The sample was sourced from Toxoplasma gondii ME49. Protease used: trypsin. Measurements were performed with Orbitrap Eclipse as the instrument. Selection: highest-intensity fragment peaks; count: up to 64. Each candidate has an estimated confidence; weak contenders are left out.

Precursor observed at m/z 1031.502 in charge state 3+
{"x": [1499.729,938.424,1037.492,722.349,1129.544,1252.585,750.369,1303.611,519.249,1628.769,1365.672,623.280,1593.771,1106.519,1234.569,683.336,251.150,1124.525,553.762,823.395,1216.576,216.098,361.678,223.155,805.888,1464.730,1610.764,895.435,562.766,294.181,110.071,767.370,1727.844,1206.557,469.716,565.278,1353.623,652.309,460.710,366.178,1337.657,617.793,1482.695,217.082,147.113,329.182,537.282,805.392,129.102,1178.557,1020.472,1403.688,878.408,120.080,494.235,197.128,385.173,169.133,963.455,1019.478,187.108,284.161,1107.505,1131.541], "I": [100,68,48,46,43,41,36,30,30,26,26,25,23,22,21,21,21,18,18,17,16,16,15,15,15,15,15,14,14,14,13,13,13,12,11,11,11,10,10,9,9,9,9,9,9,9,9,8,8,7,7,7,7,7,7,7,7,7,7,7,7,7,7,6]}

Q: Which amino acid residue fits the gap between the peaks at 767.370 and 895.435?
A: The gap amounts to 128.065; the matching residue is glutamine (Q) at residue mass 128.059.

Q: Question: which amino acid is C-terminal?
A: Lysine, K.

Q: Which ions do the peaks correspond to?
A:
147.113,y1 +K
294.181,y2 +F
537.282,y4 +GW
767.370,y6 +TE
895.435,y7 +Q
1129.544,y9 +PH
565.278,y9^2+
1216.576,y10 +S
1303.611,y11 +S
652.309,y11^2+
1499.729,y13 +PV
750.369,y13^2+
1628.769,y14 +E
1727.844,y15 +V
251.150,b2 +HL
366.178,b3 +D
494.235,b4 +Q
623.280,b5 +E
722.349,b6 +V
361.678,b6^2+
823.395,b7 +T
938.424,b8 +D
469.716,b8^2+
1037.492,b9 +V
519.249,b9^2+
1124.525,b10 +S
562.766,b10^2+
1252.585,b11 +Q
1365.672,b12 +L
683.336,b12^2+
1464.730,b13 +V
1593.771,b14 +E
129.102,y1-18
878.408,y7-17
1482.695,y13-17
1610.764,y14-18
805.888,y14-18^2+
805.392,b7-18
460.710,b8-18^2+
1019.478,b9-18
1020.472,b9-17
1106.519,b10-18
1107.505,b10-17
553.762,b10-18^2+
1234.569,b11-18
617.793,b11-18^2+
223.155,a2
169.133,internal PV-28
187.108,internal VS
197.128,internal PV
216.098,internal SQ
217.082,internal TD
284.161,internal PVS
329.182,internal SQL
110.071,imm H
120.080,imm F

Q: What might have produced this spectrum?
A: HLDQEVTDVSQLVEPVSSPHQTEGWFK
Probability: 99%
Also possible: none found

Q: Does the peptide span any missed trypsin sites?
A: Count: 0.

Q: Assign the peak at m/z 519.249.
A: m/z 519.249 corresponds to b9^2+, i.e. the first 9 residues (HLDQEVTDV), charge 2+.